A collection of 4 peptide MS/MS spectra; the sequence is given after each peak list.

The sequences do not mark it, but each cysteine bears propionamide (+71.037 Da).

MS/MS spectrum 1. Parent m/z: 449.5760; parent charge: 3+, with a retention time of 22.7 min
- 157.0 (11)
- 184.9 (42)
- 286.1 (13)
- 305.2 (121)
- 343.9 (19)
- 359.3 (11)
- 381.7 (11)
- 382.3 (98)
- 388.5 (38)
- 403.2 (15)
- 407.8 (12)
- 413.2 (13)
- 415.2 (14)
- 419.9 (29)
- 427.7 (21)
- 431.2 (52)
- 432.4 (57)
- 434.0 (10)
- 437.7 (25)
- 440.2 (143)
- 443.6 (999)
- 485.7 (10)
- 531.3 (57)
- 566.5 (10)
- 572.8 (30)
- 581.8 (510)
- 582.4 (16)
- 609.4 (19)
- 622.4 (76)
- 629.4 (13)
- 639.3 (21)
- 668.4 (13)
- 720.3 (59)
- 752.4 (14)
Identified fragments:
  305.2 y5^2
  531.3 y8^2 +YCD
  581.8 y9^2 +T
  388.5 y9^3
  572.8 y9-18^2
  382.3 y9-18^3
  431.2 b4-18
  720.3 b6-18
  443.6 p-18^3
Assignment: ALTYCDLHVIK (90%)
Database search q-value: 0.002; Order not fixed by the main ion series: A1-L2, Y4-D6, L7-K11

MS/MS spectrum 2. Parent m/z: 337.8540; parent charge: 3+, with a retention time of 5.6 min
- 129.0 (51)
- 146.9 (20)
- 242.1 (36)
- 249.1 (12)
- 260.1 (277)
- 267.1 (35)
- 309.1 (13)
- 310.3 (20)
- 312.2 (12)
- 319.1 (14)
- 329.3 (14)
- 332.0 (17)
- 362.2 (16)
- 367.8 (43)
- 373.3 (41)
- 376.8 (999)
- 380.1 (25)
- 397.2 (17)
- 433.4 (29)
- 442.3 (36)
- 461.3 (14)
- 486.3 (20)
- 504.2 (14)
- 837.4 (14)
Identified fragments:
  260.1 y2 +IK
  504.2 y4 +ED
  373.3 y6^2 +LK
  267.1 b2 +HE
  380.1 b3 +L
  376.8 b6^2 +KED
  433.4 b7^2 +I
  129.0 y1-18
  242.1 y2-18
  310.3 b5-18^2
  367.8 b6-18^2
Assignment: HELKEDIK (99%)
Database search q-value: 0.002; Order not fixed by the main ion series: H1-E2, E5-D6

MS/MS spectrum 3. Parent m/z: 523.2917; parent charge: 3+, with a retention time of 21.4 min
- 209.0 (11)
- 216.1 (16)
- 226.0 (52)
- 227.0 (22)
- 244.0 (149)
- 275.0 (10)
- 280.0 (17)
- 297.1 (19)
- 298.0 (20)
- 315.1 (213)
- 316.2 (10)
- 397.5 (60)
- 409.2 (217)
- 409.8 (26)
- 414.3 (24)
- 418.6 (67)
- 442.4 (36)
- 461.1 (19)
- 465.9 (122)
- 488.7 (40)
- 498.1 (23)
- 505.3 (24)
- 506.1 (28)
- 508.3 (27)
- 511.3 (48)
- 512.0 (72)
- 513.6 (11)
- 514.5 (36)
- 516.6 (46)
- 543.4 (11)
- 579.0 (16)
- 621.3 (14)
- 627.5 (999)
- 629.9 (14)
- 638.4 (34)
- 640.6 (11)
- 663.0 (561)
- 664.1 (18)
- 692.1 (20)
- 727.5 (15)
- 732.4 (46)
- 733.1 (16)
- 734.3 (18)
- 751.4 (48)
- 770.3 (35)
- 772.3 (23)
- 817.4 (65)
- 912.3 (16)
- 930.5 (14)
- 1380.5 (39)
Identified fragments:
  508.3 y4
  817.4 y7 +PPD
  409.2 y7^2
  930.5 y8 +L
  465.9 y8^2
  627.5 y11^2 +PLI
  418.6 y11^3
  663.0 y12^2 +A
  442.4 y12^3
  244.0 b2 +NE
  315.1 b3 +A
  638.4 b6 +PLI
  751.4 b7 +L
  226.0 b2-18
Assignment: NEAPLILPPDHPVR (99%)
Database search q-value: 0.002; Order not fixed by the main ion series: N1-E2, P4-I6, P8-D10, H11-R14

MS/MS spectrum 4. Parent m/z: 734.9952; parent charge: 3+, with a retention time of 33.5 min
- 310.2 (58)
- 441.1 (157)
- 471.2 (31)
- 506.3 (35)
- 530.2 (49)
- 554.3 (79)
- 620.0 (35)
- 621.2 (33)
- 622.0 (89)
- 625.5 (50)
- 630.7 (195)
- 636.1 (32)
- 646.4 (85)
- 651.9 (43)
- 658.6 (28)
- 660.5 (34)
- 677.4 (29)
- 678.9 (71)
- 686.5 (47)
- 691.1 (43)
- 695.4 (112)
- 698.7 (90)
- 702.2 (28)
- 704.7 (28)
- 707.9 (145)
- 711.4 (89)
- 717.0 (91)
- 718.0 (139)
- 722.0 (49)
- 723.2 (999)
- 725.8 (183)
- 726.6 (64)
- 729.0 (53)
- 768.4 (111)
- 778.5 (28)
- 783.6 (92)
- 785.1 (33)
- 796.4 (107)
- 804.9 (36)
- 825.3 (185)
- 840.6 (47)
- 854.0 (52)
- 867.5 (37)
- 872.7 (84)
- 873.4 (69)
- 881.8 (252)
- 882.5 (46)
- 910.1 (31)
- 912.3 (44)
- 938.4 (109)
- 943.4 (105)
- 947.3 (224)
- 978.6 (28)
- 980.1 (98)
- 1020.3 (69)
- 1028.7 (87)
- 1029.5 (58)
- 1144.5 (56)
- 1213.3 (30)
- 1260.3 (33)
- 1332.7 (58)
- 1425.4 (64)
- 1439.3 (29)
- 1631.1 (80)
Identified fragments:
  310.2 y2 +YK
  441.1 y3 +M
  554.3 y4 +L
  796.4 y6 +EI
  943.4 y7 +F
  1144.5 y9 +NS
  646.4 y10^2 +M[+15.9949]
  506.3 b4
  912.3 b7 +NYE
  530.2 b8^2 +M[+15.9949]
  1260.3 b10 +NS
  630.7 b10^2
  825.3 b13^2 +FEI
  881.8 b14^2 +L
  947.3 b15^2 +M
  778.5 y6-18
  622.0 b10-18^2
  695.4 b11-18^2
  872.7 b14-18^2
  938.4 b15-18^2
  783.6 y12-18^2 or b6
  1028.7 b16^2 or y16-18^2
Assignment: QTFENYEM[+15.9949]NSFEILMYK (99%)
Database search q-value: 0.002; Order not fixed by the main ion series: Q1-E4, N5-E7, N9-S10, E12-I13, Y16-K17

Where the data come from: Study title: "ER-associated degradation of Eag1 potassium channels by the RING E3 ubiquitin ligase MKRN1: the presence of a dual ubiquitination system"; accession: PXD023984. The specimen is from Homo sapiens. The study examines how the E3 ubiquitin ligase MKRN1 controls ER-associated degradation of the Eag1 (KCNH1) potassium channel. For mass spectrometry, Eag1 was overexpressed in HEK293T cells treated with the proteasome inhibitor MG132 and immunoprecipitated. Gel bands of differently glycosylated Eag1 forms, with or without PNGase F treatment, were analysed to characterise these forms. Cleavage enzyme: trypsin. Fragment tolerance: 0.5 m/z.